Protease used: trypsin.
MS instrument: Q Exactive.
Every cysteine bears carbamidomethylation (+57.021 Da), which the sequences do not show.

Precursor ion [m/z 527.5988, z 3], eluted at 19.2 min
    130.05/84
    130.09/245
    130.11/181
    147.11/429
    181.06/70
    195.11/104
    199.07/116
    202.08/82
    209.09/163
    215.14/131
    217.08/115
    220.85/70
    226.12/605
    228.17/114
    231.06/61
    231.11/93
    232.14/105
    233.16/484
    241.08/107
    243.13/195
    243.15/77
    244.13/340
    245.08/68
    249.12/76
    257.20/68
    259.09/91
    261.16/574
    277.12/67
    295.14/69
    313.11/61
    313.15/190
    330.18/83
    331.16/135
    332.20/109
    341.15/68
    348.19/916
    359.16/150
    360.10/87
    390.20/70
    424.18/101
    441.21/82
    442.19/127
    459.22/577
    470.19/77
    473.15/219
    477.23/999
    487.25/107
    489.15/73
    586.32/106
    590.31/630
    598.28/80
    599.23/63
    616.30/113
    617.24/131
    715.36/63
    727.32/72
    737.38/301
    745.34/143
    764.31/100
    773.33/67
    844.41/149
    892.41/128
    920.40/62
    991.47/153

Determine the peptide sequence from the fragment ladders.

Precursor: m/z 527.5988; charge: 3+; neutral mass: 1579.775 Da.

y-ion series, C-terminus onward, starting at 19.018 (water plus a proton):
y1 147.11: +128.09 = K
y2 261.16: +114.05 = N
y3 348.19: +87.03 = S
y4 477.23: +129.04 = E
y5 590.31: +113.08 = L/I
y6 737.38: +147.07 = F
Between the last y ion and the whole peptide (MH+): 843.40 = a stretch of undetermined residues

Starting from a proton (1.007), the b series reads from the N-terminus:
b2 228.17: +227.16 = a gap (could be K + V, in either order)
b? 586.32: +358.15 = a stretch of undetermined residues
b? 715.36: +129.04 = E
b? 844.41: +129.05 = E
b? 991.47: +147.06 = F

The steps fix {227.16}{358.15}EEFLESNK, where a mass stands for residues that they leave open. Mass does not tell L from I, so L stands for either.

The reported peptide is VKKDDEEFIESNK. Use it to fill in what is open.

227.16 Da is VK, whose residues add up to 227.163.
358.15 Da is KDD, whose residues add up to 358.149.
Peptide mass: 1579.773 Da (calculated).

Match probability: 99%
What each peak is: 130.09 [y1-NH3], 147.11 [y1], 199.07 [int. ES-H2O], 202.08 [int. SN], 215.14 [int. IE-CO], 217.08 [int. ES], 228.17 [b2], 231.06 [int. DD], 241.08 [int. EE-H2O], 243.13 [int. IE], 243.15 [y2-H2O], 244.13 [y2-NH3], 245.08 [int. DE], 249.12 [int. EF-CO], 257.20 [int. KK], 259.09 [int. EE], 261.16 [y2], 277.12 [int. EF], 330.18 [y3-H2O], 331.16 [y3-NH3], 348.19 [y3], 359.16 [int. KDD], 360.10 [int. DDE], 390.20 [int. EFI], 459.22 [y4-H2O], 477.23 [y4], 487.25 [int. KKDD], 489.15 [int. DDEE], 586.32 [b5], 590.31 [y5], 715.36 [b6], 737.38 [y6], 844.41 [b7], 991.47 [b8]